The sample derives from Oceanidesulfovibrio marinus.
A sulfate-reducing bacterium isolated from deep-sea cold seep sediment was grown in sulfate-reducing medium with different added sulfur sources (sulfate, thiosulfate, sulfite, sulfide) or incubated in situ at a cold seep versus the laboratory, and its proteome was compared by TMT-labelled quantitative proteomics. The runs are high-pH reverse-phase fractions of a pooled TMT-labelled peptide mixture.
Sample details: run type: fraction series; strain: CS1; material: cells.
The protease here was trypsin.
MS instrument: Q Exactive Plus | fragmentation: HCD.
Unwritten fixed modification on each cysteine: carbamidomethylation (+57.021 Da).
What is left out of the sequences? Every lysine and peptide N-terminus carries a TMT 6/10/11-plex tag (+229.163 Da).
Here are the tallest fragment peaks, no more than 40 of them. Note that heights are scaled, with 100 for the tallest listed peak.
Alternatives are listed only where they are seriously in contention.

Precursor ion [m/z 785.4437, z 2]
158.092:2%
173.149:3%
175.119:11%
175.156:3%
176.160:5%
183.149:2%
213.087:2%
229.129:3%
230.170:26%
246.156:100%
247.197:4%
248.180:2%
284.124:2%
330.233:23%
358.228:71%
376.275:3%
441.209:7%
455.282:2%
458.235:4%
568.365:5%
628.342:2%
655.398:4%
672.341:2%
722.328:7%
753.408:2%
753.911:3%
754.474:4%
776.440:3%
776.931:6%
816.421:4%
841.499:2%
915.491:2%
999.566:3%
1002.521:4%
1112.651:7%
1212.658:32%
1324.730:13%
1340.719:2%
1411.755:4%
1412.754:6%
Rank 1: QPLSVSTGLPDAR, probability 99%
Error: +0.2 ppm
Share of listed intensity explained: 87%
Cleavages seen: 11 of 12
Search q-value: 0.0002
Protein: Exodeoxyribonuclease III (xth, A0A6P1ZCX0)
Neutral mass: 1568.873 Da
Order taken from the database: P10-D11
Explained peaks: {"246.156": "y(2)", "358.228": "b(1)", "1212.658": "y(12)", "230.170": "intact tag", "330.233": "a(1)", "1324.730": "b(11)", "175.119": "y(1)", "1112.651": "b(9)", "441.209": "y(4)-NH3", "776.931": "parent-NH3^2+", "568.365": "b(3)", "655.398": "b(4)", "816.421": "y(8)", "1002.521": "y(10)", "458.235": "y(4)", "999.566": "b(8)", "776.440": "parent-H2O^2+", "229.129": "y(2)-NH3", "915.491": "y(9)", "841.499": "b(6)", "455.282": "b(2)", "158.092": "y(1)-NH3", "628.342": "y(6)", "284.124": "int(PDA)", "213.087": "int(PD)"}